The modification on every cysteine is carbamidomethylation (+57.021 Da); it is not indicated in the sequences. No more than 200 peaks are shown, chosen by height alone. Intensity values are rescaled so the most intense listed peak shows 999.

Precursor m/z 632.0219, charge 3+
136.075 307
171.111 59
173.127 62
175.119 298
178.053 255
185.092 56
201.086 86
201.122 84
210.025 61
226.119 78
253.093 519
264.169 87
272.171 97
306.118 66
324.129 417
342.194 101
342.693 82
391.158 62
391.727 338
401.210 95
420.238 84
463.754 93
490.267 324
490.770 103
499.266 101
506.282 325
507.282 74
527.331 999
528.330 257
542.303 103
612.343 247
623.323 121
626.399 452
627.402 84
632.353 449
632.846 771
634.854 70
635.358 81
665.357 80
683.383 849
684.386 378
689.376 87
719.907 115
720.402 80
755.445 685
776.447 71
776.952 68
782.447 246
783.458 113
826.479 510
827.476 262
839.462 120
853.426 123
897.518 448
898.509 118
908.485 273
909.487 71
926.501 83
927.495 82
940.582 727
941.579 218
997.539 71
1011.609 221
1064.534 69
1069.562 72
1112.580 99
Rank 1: RGADVLAVGSAAAEVPAALR
Confidence: secure
Modified residues: none
Mass error: +0.3 ppm
Explained intensity: 55%
Backbone bonds with an ion: 12 of 19
Protein's organism: Amycolatopsis mediterranei
Residues the ladder does not order: R1-V5, P16-L19
Peak annotations: 171.111 internal-AV, 175.119 y1, 201.086 internal-AE, 264.169 y5^2, 342.194 b7^2, 342.693 b7^2+i, 391.727 b8^2, 420.238 b9^2, 463.754 b10^2, 490.267 b11-H2O^2, 490.770 b11-H2O^2+i, 499.266 b5, 527.331 y5, 528.330 y5+i, 612.343 b6, 626.399 y6, 627.402 y6+i, 683.383 b7, 684.386 b7+i, 755.445 y7, 782.447 b8, 826.479 y8, 827.476 y8+i, 839.462 b9, 897.518 y9, 898.509 a10, 908.485 b10-H2O, 909.487 b10-H2O+i, 926.501 b10, 997.539 b11

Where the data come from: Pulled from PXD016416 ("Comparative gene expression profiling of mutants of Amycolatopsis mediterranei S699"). Organism of origin: Amycolatopsis mediterranei S699. Experimental condition: material: cells. Cleaved with trypsin. Mass spectrometer: Q Exactive.